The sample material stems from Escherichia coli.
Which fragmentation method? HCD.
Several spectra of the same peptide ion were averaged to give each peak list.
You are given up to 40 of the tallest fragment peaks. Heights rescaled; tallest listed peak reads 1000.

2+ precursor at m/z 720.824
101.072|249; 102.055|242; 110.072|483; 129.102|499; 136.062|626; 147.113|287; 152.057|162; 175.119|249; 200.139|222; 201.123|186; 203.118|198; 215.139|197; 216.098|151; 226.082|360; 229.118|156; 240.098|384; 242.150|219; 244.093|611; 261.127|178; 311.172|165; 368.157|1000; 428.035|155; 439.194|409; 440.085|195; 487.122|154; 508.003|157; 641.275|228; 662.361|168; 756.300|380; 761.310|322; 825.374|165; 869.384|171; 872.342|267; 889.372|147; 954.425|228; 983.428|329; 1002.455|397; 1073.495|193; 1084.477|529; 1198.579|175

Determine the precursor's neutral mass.
By the relation M = (m/z − 1.00728) × 2, M is 1439.633 Da.

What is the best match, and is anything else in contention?
1) Q[-17.0265]QQALQY[+79.9663]ELEK (almost certain)

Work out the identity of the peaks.
ion	m/z
y1	147.113
y5	761.310
y6	889.372
y7	1002.455
y8	1073.495
b2	240.098
b3	368.157
b4	439.194
y1-18	129.102
y6-17	872.342
imm(Q)	101.072
imm(E)	102.055

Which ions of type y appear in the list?
y1, y5, y6, y7 and y8.

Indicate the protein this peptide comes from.
Z-ring associated protein G (zapG, P0ADW3), residues 30 to 40.

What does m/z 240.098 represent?
Ion: b2. m/z: 240.098. Corresponds to the first 2 residues (QQ), charge 1+.

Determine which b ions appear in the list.
b2, b3 and b4.